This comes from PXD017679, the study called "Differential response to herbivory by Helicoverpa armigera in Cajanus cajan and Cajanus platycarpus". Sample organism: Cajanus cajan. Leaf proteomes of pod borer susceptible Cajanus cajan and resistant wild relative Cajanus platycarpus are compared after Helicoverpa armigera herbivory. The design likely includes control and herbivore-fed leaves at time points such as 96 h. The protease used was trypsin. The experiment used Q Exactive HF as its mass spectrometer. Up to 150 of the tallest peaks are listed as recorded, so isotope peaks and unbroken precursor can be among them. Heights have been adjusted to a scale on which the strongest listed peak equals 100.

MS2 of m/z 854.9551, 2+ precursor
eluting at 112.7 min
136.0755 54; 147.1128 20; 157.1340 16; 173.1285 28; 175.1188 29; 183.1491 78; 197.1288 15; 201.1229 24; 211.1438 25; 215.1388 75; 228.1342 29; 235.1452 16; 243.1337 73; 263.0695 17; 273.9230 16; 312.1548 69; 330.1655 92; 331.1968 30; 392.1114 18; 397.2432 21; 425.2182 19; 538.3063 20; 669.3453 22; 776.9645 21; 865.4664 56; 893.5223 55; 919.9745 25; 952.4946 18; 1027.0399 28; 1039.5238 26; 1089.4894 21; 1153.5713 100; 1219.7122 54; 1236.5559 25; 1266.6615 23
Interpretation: LESLINSSPVMLFMK (0.99)
Precursor error: +1.0 ppm
Share of listed intensity explained: 56%
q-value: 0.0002
Protein's organism: Cajanus cajan
Observed mass: 1707.896 Da
Fragment assignments: y10 (1153.57), b3 (330.17), a2 (215.14), b2 (243.13), b3-H2O (312.15), y7 (865.47), IN internal (228.13), SL-CO internal (173.13), y9 (1039.52), SL internal (201.12), y11 (1266.66), y5 (669.35), y4 (538.31), y1 (147.11), y3 (425.22), y8 (952.49), PV internal (197.13)